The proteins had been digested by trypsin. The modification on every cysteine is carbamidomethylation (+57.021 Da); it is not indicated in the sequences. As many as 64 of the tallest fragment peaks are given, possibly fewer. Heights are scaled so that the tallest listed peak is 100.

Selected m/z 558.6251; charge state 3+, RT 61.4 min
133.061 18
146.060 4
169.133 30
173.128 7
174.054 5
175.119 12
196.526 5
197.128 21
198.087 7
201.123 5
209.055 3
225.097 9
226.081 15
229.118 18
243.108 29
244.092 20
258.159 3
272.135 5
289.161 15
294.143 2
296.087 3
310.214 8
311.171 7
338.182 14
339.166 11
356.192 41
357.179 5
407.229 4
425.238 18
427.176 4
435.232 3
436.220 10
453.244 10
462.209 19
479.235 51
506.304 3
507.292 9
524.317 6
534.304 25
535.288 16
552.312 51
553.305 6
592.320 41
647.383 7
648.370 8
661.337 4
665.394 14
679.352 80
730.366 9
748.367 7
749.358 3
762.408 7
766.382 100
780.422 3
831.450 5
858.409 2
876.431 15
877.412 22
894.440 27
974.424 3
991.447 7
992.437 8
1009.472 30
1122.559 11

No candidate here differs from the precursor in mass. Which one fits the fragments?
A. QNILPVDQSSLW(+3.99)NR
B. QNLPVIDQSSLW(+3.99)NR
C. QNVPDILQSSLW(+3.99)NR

Answer: B, QNLPVIDQSSLW(+3.99)NR. Matched fragment ions of the b and y series: 12 for A, 15 for B and 9 for C.

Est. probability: 90%
Fragment annotation: 766.382 y6 | 679.352 y5 | 552.312 b5 | 479.235 y3 | 356.192 b3 | 592.320 y4 | 1009.472 y8 | 169.133 internal PV-28 | 243.108 b2 | 894.440 y7 | 534.304 b5-18 | 877.412 y7-17 | 197.128 internal PV | 244.092 internal DQ | 462.209 y3-17 | 425.238 internal PVID | 229.118 internal ID | 535.288 b5-17 | 289.161 y2 | 226.081 b2-17 | 876.431 y7-18 | 338.182 b3-18 | 665.394 b6 | 175.119 y1 | 1122.559 y9 | 339.166 b3-17 | 453.244 b4 | 436.220 b4-17 | 225.097 b2-18 | 992.437 y8-17 | 310.214 internal LPV | 648.370 b6-17 | 647.383 b6-18 | 762.408 b7-18 | 173.128 internal SL-28 | 991.447 y8-18 | 748.367 y6-18 | 524.317 a5 | 201.123 internal SL | 272.135 y2-17 | 661.337 y5-18 | 780.422 b7 | 749.358 y6-17 | 435.232 b4-18